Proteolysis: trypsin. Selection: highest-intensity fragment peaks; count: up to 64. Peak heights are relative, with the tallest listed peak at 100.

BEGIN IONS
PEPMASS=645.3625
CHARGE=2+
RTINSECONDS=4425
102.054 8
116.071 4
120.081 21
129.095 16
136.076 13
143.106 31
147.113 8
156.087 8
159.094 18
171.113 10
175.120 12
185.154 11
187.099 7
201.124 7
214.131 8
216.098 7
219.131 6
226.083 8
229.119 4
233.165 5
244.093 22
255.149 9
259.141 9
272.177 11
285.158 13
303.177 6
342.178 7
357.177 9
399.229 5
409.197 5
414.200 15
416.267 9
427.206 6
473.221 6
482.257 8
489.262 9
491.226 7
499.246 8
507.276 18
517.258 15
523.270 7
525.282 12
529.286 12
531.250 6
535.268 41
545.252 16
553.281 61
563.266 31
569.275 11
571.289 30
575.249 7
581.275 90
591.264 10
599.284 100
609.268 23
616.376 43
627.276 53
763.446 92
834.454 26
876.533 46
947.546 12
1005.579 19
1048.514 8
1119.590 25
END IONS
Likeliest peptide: GLNELFSILQR
Confidence: 99%
Runners-up: none in contention
Chemical formula: C58H96N16O17 | Calculated monoisotopic mass: 1288.7139 Da | Intensity explained: 25% | Cleavages seen: 8 of 10 | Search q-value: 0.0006
Marked peaks: 175.120 [y1], 303.177 [y2], 416.267 [y3], 616.376 [y5], 763.446 [y6], 876.533 [y7], 1005.579 [y8], 171.113 [b2], 285.158 [b3], 414.200 [b4], 399.229 [y3-17], 357.177 [internal LNE], 120.081 [imm F]